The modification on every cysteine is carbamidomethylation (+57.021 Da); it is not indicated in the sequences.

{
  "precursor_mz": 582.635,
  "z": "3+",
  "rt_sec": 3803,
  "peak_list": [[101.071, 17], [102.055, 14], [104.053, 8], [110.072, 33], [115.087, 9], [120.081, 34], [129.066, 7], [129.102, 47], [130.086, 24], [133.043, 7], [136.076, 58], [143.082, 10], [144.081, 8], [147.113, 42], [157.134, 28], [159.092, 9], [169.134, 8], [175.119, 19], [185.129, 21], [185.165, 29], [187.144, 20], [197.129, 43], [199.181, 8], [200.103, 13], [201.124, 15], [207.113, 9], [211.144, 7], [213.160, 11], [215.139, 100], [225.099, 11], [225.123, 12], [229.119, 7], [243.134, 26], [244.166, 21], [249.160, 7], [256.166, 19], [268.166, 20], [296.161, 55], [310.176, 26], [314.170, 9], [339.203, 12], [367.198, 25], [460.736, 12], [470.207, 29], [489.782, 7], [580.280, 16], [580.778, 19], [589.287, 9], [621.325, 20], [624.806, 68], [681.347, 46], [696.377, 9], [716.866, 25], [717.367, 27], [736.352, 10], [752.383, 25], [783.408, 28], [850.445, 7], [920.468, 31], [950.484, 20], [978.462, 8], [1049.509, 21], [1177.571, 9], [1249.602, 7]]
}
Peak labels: y1 (147.113); y2 (310.176); y3 (470.207); y5 (696.377); y6 (783.408); y7 (920.468); y7++ (460.736); y8 (1049.509); y9 (1177.571); y9++ (589.287); y10++ (624.806); y11++ (681.347); y12++ (716.866); y13++ (752.383); b2 (243.134); b3 (314.170); y1-H2O (129.102); y1-NH3 (130.086); y9-H2O++ (580.280); y9-NH3++ (580.778); b2-H2O (225.123); b3-H2O (296.161); b4-H2O (367.198); a1 (102.055); a2 (215.139); int. AA-CO (115.087); int. AA (143.082); int. LA-CO (157.134); int. LA (185.129); int. AQ (200.103); int. SI (201.124); int. HS (225.099); int. LAA (256.166); imm. Q (101.071); imm. H (110.072); imm. C(cam) (133.043); imm. Y (136.076); y12++ M+1 (717.367)
Rank 1: ELAALAQEHSILCYK
ID confidence: 99%
Mods: only the fixed ones; Theoretical neutral mass: 1744.8818 Da; Intensity explained: 73%; Source protein: FHF complex subunit HOOK-interacting protein 1A (FHIP1A, Q05DH4); Position in protein: 1016-1030; Species: Homo sapiens

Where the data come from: Sample organism: Homo sapiens. Recorded for this sample: material: kidney tissue; method: LC-MS/MS, Q Exactive HF. Protein cleavage by trypsin. The fragments were produced by HCD.